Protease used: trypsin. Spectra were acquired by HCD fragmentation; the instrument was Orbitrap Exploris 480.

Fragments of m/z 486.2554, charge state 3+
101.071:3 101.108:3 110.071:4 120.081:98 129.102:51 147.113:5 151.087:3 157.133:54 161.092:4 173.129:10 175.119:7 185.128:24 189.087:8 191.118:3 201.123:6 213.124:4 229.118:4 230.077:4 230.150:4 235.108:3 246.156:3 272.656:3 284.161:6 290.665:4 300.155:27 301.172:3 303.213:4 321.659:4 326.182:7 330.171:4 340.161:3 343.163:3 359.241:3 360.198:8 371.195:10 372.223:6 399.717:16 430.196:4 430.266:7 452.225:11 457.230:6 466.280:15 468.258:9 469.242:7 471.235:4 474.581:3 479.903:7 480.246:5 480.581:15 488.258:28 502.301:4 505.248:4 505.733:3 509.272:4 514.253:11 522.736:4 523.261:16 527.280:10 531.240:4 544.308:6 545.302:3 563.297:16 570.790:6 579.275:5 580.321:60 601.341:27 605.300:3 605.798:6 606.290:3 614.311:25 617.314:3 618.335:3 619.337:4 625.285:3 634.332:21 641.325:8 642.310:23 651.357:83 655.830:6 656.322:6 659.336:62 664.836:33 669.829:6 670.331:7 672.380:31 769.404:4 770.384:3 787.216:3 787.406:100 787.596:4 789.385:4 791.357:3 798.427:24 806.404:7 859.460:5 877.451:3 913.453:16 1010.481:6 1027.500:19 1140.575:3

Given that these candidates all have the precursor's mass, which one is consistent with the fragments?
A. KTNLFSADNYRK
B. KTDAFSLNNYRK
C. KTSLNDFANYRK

The answer is C. Matched b and y ions: 10 for A, 10 for B and 26 for C.

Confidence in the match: 99%
Fragment matches: 101.108 a1, 120.081 immonium F, 129.102 y1-H2O, 147.113 y1, 161.092 int. TS-CO, 173.129 int. SL-CO, 189.087 int. TS, 201.123 int. SL, 213.124 b2-NH3, 230.077 int. ND, 230.150 b2, 272.656 b5^2+, 290.665 y4^2+, 300.155 b3-NH3, 303.213 y2, 321.659 b6-NH3^2+, 326.182 y5^2+, 330.171 b6^2+, 343.163 int. LND, 399.717 y6^2+, 430.196 int. SLND, 430.266 b4, 457.230 y7^2+, 466.280 y3, 480.581 parent-NH3^3+, 505.248 y8-H2O^2+, 505.733 y8-NH3^2+, 514.253 y8^2+, 527.280 b5-NH3, 544.308 b5, 563.297 y4-NH3, 570.790 y9^2+, 580.321 y4, 605.300 y10-H2O^2+, 605.798 y10-NH3^2+, 614.311 y10^2+, 634.332 y5-NH3, 641.325 b6-H2O, 642.310 b6-NH3, 651.357 y5, 655.830 b11^2+, 656.322 y11-NH3^2+, 659.336 b6, 664.836 y11^2+, 789.385 b7-NH3, 798.427 y6, 806.404 b7, 877.451 b8, 913.453 y7, 1027.500 y8, 1140.575 y9
Further peaks fit a co-eluting peptide: ALDALQNAR, 2+, precursor 486.27. Ions: 175.119 y1, 185.128 b2, 246.156 y2, 360.198 y3, 371.195 b4, 488.258 y4, 601.341 y5, 672.380 y6, 787.406 y7